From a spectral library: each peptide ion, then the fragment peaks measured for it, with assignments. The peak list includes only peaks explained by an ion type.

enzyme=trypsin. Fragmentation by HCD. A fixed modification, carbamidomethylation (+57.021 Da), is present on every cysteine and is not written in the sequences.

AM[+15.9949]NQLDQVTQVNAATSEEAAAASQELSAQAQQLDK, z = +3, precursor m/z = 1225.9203
'147.113' '13' (y1)
'262.139' '34' (y2)
'328.161' '15' (internal QAQ)
'345.140' '12' (internal SQE)
'346.125' '11' (internal SEE)
'358.173' '14' (internal NAAT)
'375.222' '29' (y3)
'461.179' '17' (b4)
'486.258' '15' (y4-NH3)
'503.284' '40' (y4)
'574.265' '31' (b5)
'614.308' '16' (y5-NH3)
'631.342' '38' (y5)
'689.287' '19' (b6)
'702.378' '78' (y6)
'800.320' '18' (b7-NH3)
'812.425' '10' (y7-H2O)
'813.412' '18' (y7-NH3)
'817.354' '25' (b7)
'830.436' '51' (y7)
'898.409' '12' (b8-H2O)
'899.393' '39' (b8-NH3)
'901.478' '66' (y8)
'916.415' '63' (b8)
'988.502' '100' (y9)
'999.451' '14' (b9-H2O)
'1000.439' '18' (b9-NH3)
'1017.471' '24' (b9)
'1101.589' '62' (y10)
'1127.522' '13' (b10-H2O)
'1128.509' '14' (b10-NH3)
'1145.527' '30' (b10)
'1213.609' '11' (y11-NH3)
'1227.567' '19' (b11-NH3)
'1230.631' '59' (y11)
'1244.595' '50' (b11)
'1341.647' '23' (y12-NH3)
'1358.674' '37' (y12)
'1427.712' '11' (y13-H2O)
'1429.690' '27' (b13)
'1445.724' '96' (y13)
'1483.674' '11' (b14-NH3)
'1499.736' '11' (y14-NH3)
'1500.718' '19' (b14)
'1516.759' '72' (y14)
'1587.796' '48' (y15)
'1658.834' '23' (y16)
'1729.885' '11' (y17)
Reliability: 99%